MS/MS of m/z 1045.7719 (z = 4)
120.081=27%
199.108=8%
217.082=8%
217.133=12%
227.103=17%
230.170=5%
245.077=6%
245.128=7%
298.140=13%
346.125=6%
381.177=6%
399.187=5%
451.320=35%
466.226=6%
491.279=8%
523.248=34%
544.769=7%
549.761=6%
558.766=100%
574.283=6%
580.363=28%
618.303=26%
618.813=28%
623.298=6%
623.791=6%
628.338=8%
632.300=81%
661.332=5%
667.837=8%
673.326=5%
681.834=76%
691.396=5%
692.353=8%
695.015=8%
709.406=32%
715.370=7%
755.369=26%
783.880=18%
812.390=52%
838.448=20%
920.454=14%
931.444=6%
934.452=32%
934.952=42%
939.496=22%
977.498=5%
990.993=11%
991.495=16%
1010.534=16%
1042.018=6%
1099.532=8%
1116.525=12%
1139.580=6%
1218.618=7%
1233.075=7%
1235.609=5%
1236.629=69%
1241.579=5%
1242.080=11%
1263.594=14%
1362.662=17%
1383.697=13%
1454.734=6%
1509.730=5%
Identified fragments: 120.081 = immonium F, 199.108 = int. PE-CO, 217.082 = int. SE, 217.133 = int. PF-CO, 227.103 = int. PE, 245.077 = int. DE, 245.128 = int. PF, 298.140 = int. PEA, 346.125 = int. TDE, 399.187 = int. PEAT, 451.320 = y1, 466.226 = b6++, 491.279 = b2, 523.248 = b7++, 549.761 = b8-H2O++, 558.766 = b8++, 580.363 = y2, 618.813 = y8++, 623.298 = b9-H2O++, 623.791 = b9-NH3++, 628.338 = b3, 632.300 = b9++, 673.326 = b10-NH3++, 681.834 = b10++, 691.396 = y3-H2O, 692.353 = y9++, 709.406 = y3, 715.370 = b4, 755.369 = b11++, 783.880 = b12++, 812.390 = b13++, 838.448 = y4, 931.444 = b6, 934.452 = b15++, 934.952 = b15++ 13C, 939.496 = y5, 990.993 = b16++, 991.495 = b16++ 13C, 1010.534 = y6, 1116.525 = b8, 1139.580 = y7, 1218.618 = y8-H2O, 1236.629 = y8, 1241.579 = b21-H2O++, 1242.080 = b21-NH3++, 1263.594 = b9, 1362.662 = b10, 1383.697 = y9, 1454.734 = y10, 1509.730 = b11
Top candidate: (tmtpro)-ADHSSENAFVFGGPFLTDESSLLAFPEATEEEK(tmtpro) - confident, 99%
Elemental formula: C175[13C]14H281N39[15N]4O63 | Calculated monoisotopic mass: 4179.0457 Da | Share of listed intensity explained: 90% | Protein match: Carboxylesterase 3A (Ces3a, Q63880) | Position in protein: 458-490 | Organism: Mus musculus | Order taken from the database: A1-D2, S5-E6, P14-F15, T17-L23

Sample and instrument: Organisms in this study: Acyrthosiphon pisum and Mus musculus. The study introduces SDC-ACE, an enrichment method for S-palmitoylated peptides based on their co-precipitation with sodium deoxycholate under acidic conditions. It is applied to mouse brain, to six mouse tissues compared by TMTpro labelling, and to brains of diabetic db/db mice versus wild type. Sample conditions: material: tissue membrane protein fraction (pooled TMT mix of six tissues); tmt channels: kidney, heart, brain, liver, brown adipose tissue, white adipose tissue (2 replicates each), tissue mixture; extract: SDC-ACE enriched de-palmitoylated peptides; method: TMTpro labelling, high pH RP fractionation, Orbitrap Exploris 480, HCD; fraction: high pH fraction 05. Enzyme: trypsin. Fragmentation was carried out by HCD.